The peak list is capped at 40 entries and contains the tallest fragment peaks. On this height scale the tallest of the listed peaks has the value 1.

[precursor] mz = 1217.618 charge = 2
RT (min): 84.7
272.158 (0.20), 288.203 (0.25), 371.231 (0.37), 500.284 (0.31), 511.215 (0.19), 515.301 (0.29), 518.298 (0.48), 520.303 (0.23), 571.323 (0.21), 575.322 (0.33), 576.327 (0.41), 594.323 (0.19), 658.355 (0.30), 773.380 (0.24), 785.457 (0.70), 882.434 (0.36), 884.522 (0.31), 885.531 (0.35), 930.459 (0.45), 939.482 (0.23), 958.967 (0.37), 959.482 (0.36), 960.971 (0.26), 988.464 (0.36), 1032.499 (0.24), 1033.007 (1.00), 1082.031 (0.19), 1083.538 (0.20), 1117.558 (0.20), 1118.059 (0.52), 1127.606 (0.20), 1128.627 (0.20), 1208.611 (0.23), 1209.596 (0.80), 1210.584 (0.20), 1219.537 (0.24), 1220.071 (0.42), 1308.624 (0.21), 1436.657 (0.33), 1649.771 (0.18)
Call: SIAVFGPIVNEGYVNTDSGPELR (confident, 99%)
Modifications: none | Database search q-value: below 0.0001 | Cleavage: one end was not made by the enzyme | Order taken from the database: S1-I2, P7-I8, G12-V14, N15-T16, G19-E21, L22-R23
Peak assignments:
785.457,b8
518.298,b5
930.459,y17(2+)
371.231,b4
958.967,y18(2+)
988.464,y9
885.531,b9 iso1
1436.657,y13
575.322,b6
884.522,b9
500.284,b5-H2O
658.355,y6
288.203,y2
773.380,y7
1032.499,y19(2+)
1208.611,precursor-H2O(2+)
571.323,y5
272.158,b3
1127.606,b11
1117.558,y21(2+)
1082.031,y20(2+)
1649.771,y15

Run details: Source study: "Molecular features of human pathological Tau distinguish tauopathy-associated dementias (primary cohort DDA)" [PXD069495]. Material from Homo sapiens was analysed. Conditions of this sample: material: cerebral cortex; clinical group: chronic traumatic encephalopathy; extract: sarkosyl-insoluble fraction. For digestion, trypsin was used. The measurements were made on timsTOF Pro.